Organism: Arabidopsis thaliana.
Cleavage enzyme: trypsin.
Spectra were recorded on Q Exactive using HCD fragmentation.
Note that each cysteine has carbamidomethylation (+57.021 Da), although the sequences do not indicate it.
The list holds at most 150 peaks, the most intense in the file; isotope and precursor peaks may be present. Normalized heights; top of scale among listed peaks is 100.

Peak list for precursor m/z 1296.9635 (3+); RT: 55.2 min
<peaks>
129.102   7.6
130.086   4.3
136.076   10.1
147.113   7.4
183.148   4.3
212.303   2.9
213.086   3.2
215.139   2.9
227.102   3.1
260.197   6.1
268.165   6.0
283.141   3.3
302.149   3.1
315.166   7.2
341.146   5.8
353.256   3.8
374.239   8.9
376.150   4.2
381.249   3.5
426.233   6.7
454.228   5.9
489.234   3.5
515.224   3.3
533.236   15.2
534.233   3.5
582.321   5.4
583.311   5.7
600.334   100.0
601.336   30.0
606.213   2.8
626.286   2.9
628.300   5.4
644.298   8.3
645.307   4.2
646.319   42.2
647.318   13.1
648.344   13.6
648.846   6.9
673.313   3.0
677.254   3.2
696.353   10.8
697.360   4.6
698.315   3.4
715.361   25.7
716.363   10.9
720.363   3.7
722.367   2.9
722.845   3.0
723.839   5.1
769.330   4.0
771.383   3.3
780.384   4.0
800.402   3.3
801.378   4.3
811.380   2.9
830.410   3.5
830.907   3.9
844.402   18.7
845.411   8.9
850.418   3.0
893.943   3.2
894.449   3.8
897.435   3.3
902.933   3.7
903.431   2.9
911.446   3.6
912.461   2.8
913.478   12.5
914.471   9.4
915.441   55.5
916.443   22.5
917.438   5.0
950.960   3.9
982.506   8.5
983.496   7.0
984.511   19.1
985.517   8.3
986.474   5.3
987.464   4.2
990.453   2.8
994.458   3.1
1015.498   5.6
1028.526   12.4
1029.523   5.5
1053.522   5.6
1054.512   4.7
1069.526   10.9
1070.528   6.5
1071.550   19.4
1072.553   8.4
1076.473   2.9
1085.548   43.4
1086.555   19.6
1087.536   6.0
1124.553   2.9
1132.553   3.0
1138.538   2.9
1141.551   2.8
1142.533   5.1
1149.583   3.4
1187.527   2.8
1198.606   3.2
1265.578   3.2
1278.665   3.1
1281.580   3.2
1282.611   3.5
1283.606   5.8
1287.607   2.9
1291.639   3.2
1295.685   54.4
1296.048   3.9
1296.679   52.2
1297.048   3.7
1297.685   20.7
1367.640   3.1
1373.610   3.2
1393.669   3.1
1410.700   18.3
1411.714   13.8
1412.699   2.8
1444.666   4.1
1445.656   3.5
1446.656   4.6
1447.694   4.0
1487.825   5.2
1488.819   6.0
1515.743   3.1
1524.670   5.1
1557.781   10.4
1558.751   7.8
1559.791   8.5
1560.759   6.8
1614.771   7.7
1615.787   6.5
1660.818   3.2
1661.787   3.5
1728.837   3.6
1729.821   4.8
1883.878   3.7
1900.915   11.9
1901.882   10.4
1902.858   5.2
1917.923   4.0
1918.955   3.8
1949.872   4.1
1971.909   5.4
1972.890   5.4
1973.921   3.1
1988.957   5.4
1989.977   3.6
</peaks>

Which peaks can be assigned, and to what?
147.113	y1 +K
260.197	y2 +L
374.239	y3 +N
600.334	y5 +PE
715.361	y6 +D
844.402	y7 +E
915.441	y8 +A
1028.526	y9 +L
1085.548	y10 +G
648.344	y12²⁺ +PL
1410.700	y13 +D
1557.781	y14 +F
1614.771	y15 +G
1728.837	y16 +N
1900.915	y18 +GD
950.960	y18²⁺
1971.909	y19 +A
986.474	y19²⁺
315.166	b3 +KGE
533.236	b4 +W[Dioxidation]
646.319	b5 +L
800.402	b7 +PG
913.478	b8 +L
984.511	b9 +A
1071.550	b10 +S
1283.606	b12 +PD
723.839	b13²⁺ +Y
1559.791	b14 +L
780.384	b14²⁺
1660.818	b15 +T
830.907	b15²⁺
902.933	b17²⁺ +GS
1917.923	b18 +L
129.102	y1-H2O
130.086	y1-NH3
582.321	y5-H2O
583.311	y5-NH3
897.435	y8-H2O
1278.665	y12-NH3
1393.669	y13-NH3
1883.878	y18-NH3
1444.666	y28-NH3²⁺
515.224	b4-H2O
628.300	b5-H2O
1053.522	b10-H2O
1054.512	b10-NH3
771.383	b14-H2O²⁺
850.418	b16-H2O²⁺
893.943	b17-H2O²⁺
213.086	internal PD
215.139	internal LT
227.102	internal PE
268.165	internal LPG
341.146	internal PEN
376.150	internal PDY
381.249	internal LPGL
426.233	internal PGLAS
454.228	internal PENL
489.234	internal PDYL
136.076	Imm-Y
601.336	y5+i
647.318	b5+i
648.846	y12²⁺+i
716.363	y6+i
845.411	y7+i
894.449	b17-H2O²⁺+i
903.431	b17²⁺+i
916.443	y8+i
985.517	b9+i
1029.523	y9+i
1072.553	b10+i
1086.555	y10+i
1411.714	y13+i
1615.787	y15+i

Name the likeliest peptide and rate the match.
KGEW[Dioxidation]LPGLASPDYLTGSLAGDNGFDPLGLAEDPENLK
Confidence in the match: 0.90